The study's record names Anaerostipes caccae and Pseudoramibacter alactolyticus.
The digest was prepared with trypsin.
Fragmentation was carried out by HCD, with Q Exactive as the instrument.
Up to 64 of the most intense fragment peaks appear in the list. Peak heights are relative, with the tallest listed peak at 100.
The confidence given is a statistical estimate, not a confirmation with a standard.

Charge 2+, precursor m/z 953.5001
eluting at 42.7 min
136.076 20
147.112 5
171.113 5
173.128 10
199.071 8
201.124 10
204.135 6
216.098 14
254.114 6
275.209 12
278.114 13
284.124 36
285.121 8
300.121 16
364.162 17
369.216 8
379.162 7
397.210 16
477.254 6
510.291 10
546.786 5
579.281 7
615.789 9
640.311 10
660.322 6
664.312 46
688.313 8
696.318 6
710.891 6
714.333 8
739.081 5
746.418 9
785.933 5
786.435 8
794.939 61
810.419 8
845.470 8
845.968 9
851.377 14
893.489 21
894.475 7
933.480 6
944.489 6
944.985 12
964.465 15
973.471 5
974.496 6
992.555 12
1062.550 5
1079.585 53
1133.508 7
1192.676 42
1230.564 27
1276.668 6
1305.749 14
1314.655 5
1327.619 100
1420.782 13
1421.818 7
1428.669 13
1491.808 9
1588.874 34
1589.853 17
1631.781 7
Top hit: DTTPADIISVFNNKDKK
ID confidence: very strong
Chemical formula: C83H136N22O29
Precursor mass error: +0.7 ppm
Share of listed intensity explained: 51%
Bond coverage: 12 of 16
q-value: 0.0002
Source protein: Pyruvate:ferredoxin oxidoreductase (nifJ, B0MBA7)
Neutral mass: 1904.986 Da
Labelled peaks: y1 at 147.11; int IS-CO at 173.13; b2-H2O at 199.07; int IS at 201.12; y2 at 275.21; int PAD at 284.12; b3-H2O at 300.12; int PADI at 397.21; int PADII at 510.29; b7-H2O at 696.32; y12 2+ at 710.89; b7 at 714.33; y6 at 746.42; y14-H2O 2+ at 785.93; y14-NH3 2+ at 786.44; y14 2+ at 794.94; y15 2+ at 845.47; y15 2+ M+1 at 845.97; y7 at 893.49; prec-H2O 2+ at 944.49; prec-NH3 2+ at 944.99; y8 at 992.56; y9-NH3 at 1062.55; y9 at 1079.59; y10 at 1192.68; y11 at 1305.75; y12 at 1420.78; y13 at 1491.81; y14 at 1588.87; b15 at 1631.78